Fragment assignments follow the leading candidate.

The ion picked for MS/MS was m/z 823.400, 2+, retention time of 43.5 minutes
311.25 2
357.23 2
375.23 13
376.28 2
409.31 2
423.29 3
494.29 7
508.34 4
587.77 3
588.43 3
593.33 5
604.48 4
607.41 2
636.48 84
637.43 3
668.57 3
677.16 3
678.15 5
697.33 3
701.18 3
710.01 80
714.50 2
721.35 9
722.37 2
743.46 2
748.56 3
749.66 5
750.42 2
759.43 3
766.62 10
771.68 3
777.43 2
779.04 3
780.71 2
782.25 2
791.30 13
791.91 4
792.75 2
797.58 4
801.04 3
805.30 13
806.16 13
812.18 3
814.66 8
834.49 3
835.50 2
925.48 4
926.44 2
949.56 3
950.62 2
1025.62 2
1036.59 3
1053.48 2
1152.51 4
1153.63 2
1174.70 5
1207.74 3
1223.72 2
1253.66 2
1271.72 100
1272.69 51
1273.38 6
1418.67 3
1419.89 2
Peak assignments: {"423.29": "y(3) +M(+15.99)EK", "494.29": "y(4) +A", "593.33": "y(5) +V", "721.35": "y(6) +Q", "834.49": "y(7) +I", "949.56": "y(8) +D", "1174.70": "y(10) +PQ", "1271.72": "y(11) +P", "636.48": "y(11)²⁺", "1418.67": "y(12) +M(+15.99)", "710.01": "y(12)²⁺", "766.62": "y(13)²⁺ +I", "375.23": "b(3) +NIM(+15.99)", "697.33": "b(6) +PPQ", "925.48": "b(8) +DI", "1053.48": "b(9) +Q", "1152.51": "b(10) +V", "1223.72": "b(11) +A", "1253.66": "y(11)-H2O", "357.23": "b(3)-H2O", "1036.59": "b(9)-NH3", "814.66": "parent-H2O²⁺", "376.28": "b(3) M+1", "722.37": "y(6) M+1", "926.44": "b(8) M+1", "950.62": "y(8) M+1", "1153.63": "b(10) M+1", "1272.69": "y(11) M+1"}
Candidates, best first:
1. NIM(+15.99)PPQDIQVAM(+15.99)EK: 99%
Chemical formula: C69H116N18O24S2
Calculated mass: 1644.7851 Da
Intensity explained: 75%
Measured neutral mass: 1644.785 Da
Order not shown by the fragments: P5-Q6, M12-K14

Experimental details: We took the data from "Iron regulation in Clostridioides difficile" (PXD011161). Source species: Clostridioides difficile 050-P50-2011. The digestion used trypsin. Tandem mass spectra were obtained on LTQ Orbitrap Elite by means of CID fragmentation. The fragment scans are low resolution (about ±0.5 m/z).